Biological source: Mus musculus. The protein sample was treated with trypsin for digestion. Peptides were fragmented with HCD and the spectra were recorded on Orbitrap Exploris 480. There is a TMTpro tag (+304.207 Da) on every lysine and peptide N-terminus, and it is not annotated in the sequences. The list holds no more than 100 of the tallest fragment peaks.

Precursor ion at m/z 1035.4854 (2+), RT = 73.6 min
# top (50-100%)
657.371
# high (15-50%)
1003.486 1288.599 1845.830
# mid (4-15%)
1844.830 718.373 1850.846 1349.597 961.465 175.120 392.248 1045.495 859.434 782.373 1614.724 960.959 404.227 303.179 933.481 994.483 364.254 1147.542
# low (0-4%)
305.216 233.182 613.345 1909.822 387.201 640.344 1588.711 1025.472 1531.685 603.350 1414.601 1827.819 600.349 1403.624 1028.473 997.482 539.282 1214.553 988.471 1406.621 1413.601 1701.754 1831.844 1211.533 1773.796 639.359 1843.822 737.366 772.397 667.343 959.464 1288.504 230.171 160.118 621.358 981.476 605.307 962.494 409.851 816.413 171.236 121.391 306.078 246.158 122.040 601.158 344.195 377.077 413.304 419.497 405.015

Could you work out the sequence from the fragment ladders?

The precursor, m/z 1035.4854 with charge state 2+, has neutral mass 2068.956 Da.

y series, reading in from the C-terminus, initial value water plus a proton (19.018):
y1 175.120: +156.102 = R
y2 246.158: +71.038 = A
y3 303.179: +57.021 = G
y4 404.227: +101.048 = T
y6 600.349: +196.122 = a gap that could be P + V
y7 657.371: +57.022 = G
y8 772.397: +115.026 = D
y9 859.434: +87.037 = S
y10 988.471: +129.037 = E
y11 1045.495: +57.024 = G
y13 1288.599: +243.104 = a gap that could be D + Q, or E + N, or G + W
y14 1403.624: +115.025 = D
y15 1531.685: +128.061 = Q
MH+ minus the last y ion: 538.28 = a gap that could be M(+15.99) + S, after taking off the terminal +304.21

Reading from the N-terminal end, the b series starts at a proton (1.007):
b1 392.248: +391.241 = S with the terminal +304.21
b2 539.282: +147.034 = M(+15.99)
b3 667.343: +128.061 = Q
b4 782.373: +115.030 = D
b6 1025.472: +243.099 = a gap that could be D + Q, or E + N, or G + W
b? 1211.533: +186.061 = a gap that could be W, or A + D, or E + G
b? 1413.601: +202.068 = a gap that could be A + M, or C + V, or D + S

Partial sequence: SM[Oxidation]QD{243.099}GESDG{196.122}TGAR.

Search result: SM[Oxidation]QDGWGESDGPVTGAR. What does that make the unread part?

243.099: GW, 243.101 by calculation
196.122: PV, 196.121 by calculation
Total: 2068.944 Da calculated, 2068.956 Da from the precursor.

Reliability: secure
Annotation: y1 +R at 175.120; y2 +A at 246.158; y3 +G at 303.179; y4 +T at 404.227; y6 +PV at 600.349; y7 +G at 657.371; y8 +D at 772.397; y9 +S at 859.434; y10 +E at 988.471; y11 +G at 1045.495; y13 +GW at 1288.599; y14 +D at 1403.624; y15 +Q at 1531.685; b1 +S at 392.248; b2 +M[Oxidation] at 539.282; b3 +Q at 667.343; b4 +D at 782.373; b6 +GW at 1025.472; b8 +GE at 1211.533; b10 +SD at 1413.601; y4-NH3 at 387.201; y7-H2O at 639.359; y7-NH3 at 640.344; y11-NH3 at 1028.473; y12-NH3 at 1214.553; y16-CH4SO at 1614.724; b3-CH4SO at 603.350; b4-CH4SO at 718.373; b8-CH4SO at 1147.542; b10-CH4SO at 1349.597; b11-CH4SO at 1406.621; b16-CH4SO at 1831.844; a1 at 364.254; a6 at 997.482; parent-CH4SO²⁺ at 1003.486; cleaved tag at 305.216; b10+i at 1414.601